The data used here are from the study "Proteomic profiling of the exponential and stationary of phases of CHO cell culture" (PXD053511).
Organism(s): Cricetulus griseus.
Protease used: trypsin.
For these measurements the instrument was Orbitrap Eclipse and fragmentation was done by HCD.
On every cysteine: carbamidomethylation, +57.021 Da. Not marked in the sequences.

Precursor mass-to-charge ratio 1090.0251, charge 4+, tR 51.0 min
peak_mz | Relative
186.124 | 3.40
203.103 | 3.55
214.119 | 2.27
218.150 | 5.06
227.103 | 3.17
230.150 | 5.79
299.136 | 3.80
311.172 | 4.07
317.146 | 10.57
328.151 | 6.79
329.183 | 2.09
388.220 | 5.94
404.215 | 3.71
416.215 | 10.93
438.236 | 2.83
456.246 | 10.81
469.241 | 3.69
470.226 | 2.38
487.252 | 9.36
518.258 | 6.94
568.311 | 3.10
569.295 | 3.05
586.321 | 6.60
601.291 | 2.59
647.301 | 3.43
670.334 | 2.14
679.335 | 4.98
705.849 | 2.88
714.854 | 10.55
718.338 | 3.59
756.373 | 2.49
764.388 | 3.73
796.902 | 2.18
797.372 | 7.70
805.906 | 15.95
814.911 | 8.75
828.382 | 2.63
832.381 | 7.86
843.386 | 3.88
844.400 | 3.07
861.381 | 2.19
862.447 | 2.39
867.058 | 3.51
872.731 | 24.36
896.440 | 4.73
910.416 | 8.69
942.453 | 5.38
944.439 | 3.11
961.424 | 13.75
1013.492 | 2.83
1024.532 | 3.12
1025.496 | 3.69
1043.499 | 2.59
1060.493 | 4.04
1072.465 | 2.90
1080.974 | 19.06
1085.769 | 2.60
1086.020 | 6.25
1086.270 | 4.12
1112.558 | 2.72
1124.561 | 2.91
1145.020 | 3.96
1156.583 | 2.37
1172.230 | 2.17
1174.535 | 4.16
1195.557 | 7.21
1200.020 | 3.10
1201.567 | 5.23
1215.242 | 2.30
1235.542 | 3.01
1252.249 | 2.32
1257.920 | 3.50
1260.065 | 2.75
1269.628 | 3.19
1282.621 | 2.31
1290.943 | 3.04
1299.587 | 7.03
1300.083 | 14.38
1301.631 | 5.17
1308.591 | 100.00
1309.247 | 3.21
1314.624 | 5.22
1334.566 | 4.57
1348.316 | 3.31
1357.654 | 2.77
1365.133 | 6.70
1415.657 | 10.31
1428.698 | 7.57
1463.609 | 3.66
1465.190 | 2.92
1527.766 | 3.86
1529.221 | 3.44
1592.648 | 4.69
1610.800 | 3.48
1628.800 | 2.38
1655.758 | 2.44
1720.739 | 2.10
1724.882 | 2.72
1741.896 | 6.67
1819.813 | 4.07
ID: TTNVAVEENKDVGAVTIPETKPEDVKEECNVENAENGEAK
Match confidence: high
Modifications: only the fixed ones
Precursor mass error: +3.7 ppm
Cleavages seen: 31 of 39
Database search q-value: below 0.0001
Taxon: Cricetulus griseus
Measured neutral mass: 4356.071 Da
Order not shown by the fragments: N9-D11, P22-D24, G37-E38, A39-K40
Peak annotations: 1308.591 is y23++; 872.731 is y23+++; 1080.974 is y19++; 805.906 is b16-H2O++; 1300.083 is y23-NH3++; 961.424 is y9; 416.215 is b4; 456.246 is int PETK; 317.146 is b3; 714.854 is b14++; 1415.657 is y25++; 487.252 is b5; 814.911 is b16++; 910.416 is y16++; 832.381 is y8; 797.372 is y21+++; 1428.698 is b14; 1299.587 is y23-H2O++; 518.258 is y5; 328.151 is int PET; 1365.133 is y24++; 1741.896 is b17; 586.321 is b6; 1086.020 is precursor-NH3++++ 13C; 388.220 is a4; 230.150 is int TK; 1201.567 is b11; 1314.624 is y36+++; 218.150 is y2; 679.335 is b13++; 1592.648 is y14; 1334.566 is y12; 1174.535 is y11; 1086.270 is precursor-NH3++++ 13C2; 1819.813 is y16; 1060.493 is y10; 1145.020 is y20++; 1527.766 is b15; 299.136 is b3-H2O; 764.388 is b15++; 404.215 is y4; 469.241 is b5-H2O; 1463.609 is y13; 718.338 is y7; 203.103 is b2; 1257.920 is y34+++; 1610.800 is b16-H2O; 1529.221 is y28++; 647.301 is y6; 186.124 is int NV-CO; 1269.628 is b24++; 227.103 is int PE; 568.311 is b6-H2O; 844.400 is b8; 569.295 is b6-NH3; 1290.943 is y35+++; 1465.190 is y26++; 1072.465 is y19-NH3++; 705.849 is b14-H2O++; 1357.654 is b13; 1260.065 is y22++; 1724.882 is b17-NH3; 1085.769 is precursor-NH3++++; 601.291 is b11++; 862.447 is b17-H2O++; 470.226 is b5-NH3; 1282.621 is b12-H2O; 214.119 is int NV; 670.334 is b13-H2O++; 1720.739 is y15; 329.183 is y3-H2O